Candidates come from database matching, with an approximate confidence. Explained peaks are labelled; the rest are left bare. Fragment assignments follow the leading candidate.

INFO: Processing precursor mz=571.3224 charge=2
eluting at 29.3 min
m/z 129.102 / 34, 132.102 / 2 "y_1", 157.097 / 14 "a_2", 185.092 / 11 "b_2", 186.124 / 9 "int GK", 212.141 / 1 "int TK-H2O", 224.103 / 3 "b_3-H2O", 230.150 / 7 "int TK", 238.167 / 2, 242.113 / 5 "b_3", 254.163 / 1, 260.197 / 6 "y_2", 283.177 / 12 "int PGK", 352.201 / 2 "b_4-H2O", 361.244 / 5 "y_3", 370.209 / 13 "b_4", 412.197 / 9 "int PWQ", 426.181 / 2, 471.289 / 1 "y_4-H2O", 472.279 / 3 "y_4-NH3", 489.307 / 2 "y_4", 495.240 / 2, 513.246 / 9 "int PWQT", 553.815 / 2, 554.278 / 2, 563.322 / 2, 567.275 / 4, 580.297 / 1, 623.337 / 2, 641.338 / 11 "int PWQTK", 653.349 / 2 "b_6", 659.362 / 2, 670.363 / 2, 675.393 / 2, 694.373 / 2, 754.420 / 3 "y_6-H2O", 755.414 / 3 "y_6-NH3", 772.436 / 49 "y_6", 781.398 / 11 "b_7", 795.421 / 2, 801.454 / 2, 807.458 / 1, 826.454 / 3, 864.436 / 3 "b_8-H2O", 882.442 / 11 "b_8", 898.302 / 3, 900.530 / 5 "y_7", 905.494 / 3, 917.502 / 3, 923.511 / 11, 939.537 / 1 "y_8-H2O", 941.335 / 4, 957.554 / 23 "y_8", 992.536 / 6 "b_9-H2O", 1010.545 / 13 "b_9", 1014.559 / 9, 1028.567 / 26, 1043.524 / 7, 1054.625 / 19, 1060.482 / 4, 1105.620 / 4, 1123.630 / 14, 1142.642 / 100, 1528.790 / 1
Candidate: SPGKPWQTKL
Match probability: 0.99
Modifications: none | Monoisotopic mass: 1140.6291 Da | Intensity explained: 48% | Bond coverage: 7 of 9 | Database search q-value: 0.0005 | From protein: MYG1 exonuclease (MYG1, Q9HB07) | Position in protein: 120-129 | Measured neutral mass: 1140.630 Da | Residues whose order the peaks leave open: S1-P2, P5-W6

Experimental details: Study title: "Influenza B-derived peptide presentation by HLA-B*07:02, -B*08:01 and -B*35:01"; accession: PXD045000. Species sampled: Homo sapiens. Recorded for this sample: strain: C1R.B*07:02; material: B-lymphoblastoid cells; genotype: transfected with HLA-B*07:02; treatment: uninfected; extract: HLA class I peptides immunopurified with W6/32 antibody; fraction: pool 5. Enzyme field: none; sample not digested. The spectra were recorded on Q Exactive.